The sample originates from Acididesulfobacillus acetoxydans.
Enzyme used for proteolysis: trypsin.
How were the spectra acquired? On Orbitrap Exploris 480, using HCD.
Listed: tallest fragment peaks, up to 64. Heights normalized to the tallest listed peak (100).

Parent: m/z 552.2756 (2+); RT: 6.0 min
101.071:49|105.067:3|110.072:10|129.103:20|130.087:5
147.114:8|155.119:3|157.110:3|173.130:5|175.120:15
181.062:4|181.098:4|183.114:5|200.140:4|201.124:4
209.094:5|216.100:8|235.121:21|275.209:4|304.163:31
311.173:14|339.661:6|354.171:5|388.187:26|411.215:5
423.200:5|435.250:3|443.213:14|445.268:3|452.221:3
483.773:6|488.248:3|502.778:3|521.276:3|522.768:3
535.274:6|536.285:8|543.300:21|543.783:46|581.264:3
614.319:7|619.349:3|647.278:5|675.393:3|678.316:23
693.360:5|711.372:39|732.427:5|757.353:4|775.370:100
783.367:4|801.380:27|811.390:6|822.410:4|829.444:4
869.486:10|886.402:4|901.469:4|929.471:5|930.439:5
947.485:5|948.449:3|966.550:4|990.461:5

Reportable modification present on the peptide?
Yes - oxidation on M7.

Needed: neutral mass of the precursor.
First m/z − 1.00728, then × 2: 1102.537 Da.

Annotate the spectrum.
147.11  y(1)
452.22  y(4)
581.26  y(5)
678.32  y(6)
339.66  y(6)^2
775.37  y(7)
388.19  y(7)^2
990.46  y(9)
201.12  b(2)
129.10  y(1)-H2O
130.09  y(1)-NH3
614.32  y(6)-CH4SO
711.37  y(7)-CH4SO
757.35  y(7)-H2O
886.40  y(8)-NH3
443.21  y(8)-H2O^2
183.11  b(2)-H2O
311.17  b(3)-H2O
173.13  a(2)
101.07  imm. Q

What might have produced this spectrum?
  ISQPPEM(ox)TGK, near certain, 99%

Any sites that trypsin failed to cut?
There are none.